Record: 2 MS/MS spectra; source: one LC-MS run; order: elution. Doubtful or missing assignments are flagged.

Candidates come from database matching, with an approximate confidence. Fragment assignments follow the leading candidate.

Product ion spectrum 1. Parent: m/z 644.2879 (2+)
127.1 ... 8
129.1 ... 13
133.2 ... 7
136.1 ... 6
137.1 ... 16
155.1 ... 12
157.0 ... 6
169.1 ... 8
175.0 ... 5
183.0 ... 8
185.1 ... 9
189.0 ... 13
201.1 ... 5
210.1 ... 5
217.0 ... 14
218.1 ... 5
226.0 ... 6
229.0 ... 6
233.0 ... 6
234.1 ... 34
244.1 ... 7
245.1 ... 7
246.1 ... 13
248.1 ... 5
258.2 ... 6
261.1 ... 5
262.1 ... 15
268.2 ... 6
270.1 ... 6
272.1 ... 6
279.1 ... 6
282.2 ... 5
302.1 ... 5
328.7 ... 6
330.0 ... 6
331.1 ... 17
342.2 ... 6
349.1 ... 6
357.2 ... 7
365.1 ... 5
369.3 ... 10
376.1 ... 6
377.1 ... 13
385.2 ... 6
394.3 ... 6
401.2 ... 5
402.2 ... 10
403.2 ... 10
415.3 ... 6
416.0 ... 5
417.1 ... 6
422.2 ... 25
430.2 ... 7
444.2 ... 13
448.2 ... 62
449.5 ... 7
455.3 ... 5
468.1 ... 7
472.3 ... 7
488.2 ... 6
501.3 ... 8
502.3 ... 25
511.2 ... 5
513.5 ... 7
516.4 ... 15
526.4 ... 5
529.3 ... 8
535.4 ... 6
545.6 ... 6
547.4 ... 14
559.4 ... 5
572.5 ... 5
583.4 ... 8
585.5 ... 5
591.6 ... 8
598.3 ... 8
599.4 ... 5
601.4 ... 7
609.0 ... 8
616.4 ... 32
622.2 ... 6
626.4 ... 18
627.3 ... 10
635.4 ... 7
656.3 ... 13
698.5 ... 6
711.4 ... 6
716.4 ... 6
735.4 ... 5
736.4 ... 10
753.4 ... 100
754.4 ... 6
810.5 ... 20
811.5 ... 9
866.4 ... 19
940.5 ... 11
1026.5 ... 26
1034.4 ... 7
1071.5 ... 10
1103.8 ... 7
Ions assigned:
* 753.4 = y(6)
* 234.1 = a(2)
* 1026.5 = y(8)
* 422.2 = b(3) or y(3)
* 866.4 = y(7) or b(7)
* 262.1 = y(2) or b(2)
* 656.3 = y(5)
* 736.4 = y(6)-NH3
* 711.4 = b(6)-H2O
* 394.3 = a(3)
* 754.4 = y(6) 13C
* 559.4 = y(4)
* 735.4 = y(6)-H2O
ID: (cam)-GFC(cam)LPPHC(cam)SR, 70%

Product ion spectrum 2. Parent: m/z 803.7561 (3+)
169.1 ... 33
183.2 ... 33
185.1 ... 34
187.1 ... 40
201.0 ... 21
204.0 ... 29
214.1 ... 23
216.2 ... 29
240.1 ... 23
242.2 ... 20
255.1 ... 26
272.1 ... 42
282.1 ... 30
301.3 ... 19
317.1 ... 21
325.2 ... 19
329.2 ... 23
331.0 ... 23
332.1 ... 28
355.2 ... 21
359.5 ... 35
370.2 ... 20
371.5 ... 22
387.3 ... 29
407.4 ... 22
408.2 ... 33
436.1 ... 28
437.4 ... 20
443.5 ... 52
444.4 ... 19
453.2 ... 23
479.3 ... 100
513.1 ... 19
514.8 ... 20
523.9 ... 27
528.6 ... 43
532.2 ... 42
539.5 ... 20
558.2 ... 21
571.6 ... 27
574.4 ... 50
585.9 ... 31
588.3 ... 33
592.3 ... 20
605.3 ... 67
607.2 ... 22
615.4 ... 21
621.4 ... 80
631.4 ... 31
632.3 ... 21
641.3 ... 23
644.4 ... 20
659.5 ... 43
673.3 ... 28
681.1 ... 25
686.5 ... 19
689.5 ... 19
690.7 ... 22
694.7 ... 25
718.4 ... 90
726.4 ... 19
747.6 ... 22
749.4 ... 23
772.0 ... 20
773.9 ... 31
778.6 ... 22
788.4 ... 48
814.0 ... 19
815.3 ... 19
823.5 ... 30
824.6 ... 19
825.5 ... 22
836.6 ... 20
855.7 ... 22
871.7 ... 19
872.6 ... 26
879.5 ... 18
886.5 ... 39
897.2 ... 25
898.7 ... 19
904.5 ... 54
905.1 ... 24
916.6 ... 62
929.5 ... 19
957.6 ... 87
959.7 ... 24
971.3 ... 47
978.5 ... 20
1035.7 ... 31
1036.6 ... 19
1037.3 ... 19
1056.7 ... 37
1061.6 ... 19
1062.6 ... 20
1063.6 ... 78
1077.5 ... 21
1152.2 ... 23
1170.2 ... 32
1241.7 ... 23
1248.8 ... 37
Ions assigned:
* 1063.6 = y(10)
* 916.6 = y(9)
* 788.4 = y(8)
* 659.5 = y(7)
* 1248.8 = y(12)
* 588.3 = y(6)
* 823.5 = b(7)
* 204.0 = y(2) or b(3) 2+
* 747.6 = b(14) 2+
* 407.4 = b(3)
* 317.1 = y(3)
* 1062.6 = b(10)
* 824.6 = b(7) 13C
ID: (cam)-HLVMGDIPAAVNAFQEAASLLGK, 45% or H(cam)LVMGDIPAAVNAFQEAASLLGK, 10% or HLVM(cam)GDIPAAVNAFQEAASLLGK, 5%

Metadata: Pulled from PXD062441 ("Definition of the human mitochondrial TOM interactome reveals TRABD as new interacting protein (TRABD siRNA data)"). The sample comes from Homo sapiens. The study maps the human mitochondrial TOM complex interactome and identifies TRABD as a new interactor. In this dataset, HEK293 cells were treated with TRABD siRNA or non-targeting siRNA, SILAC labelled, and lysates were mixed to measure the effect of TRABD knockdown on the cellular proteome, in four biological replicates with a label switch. Recorded for this sample: strain: HEK293 Flp-In T-REx; material: whole cell lysate; medium: SILAC DMEM high glucose with 10% dialyzed FBS; time: 72 h after siRNA transfection; silac mix: TRABD siRNA versus non-targeting siRNA. Digestion of the proteins employed trypsin. Setup: Orbitrap Ascend, HCD. Fragments were measured at unit resolution, so match them within 0.5 m/z.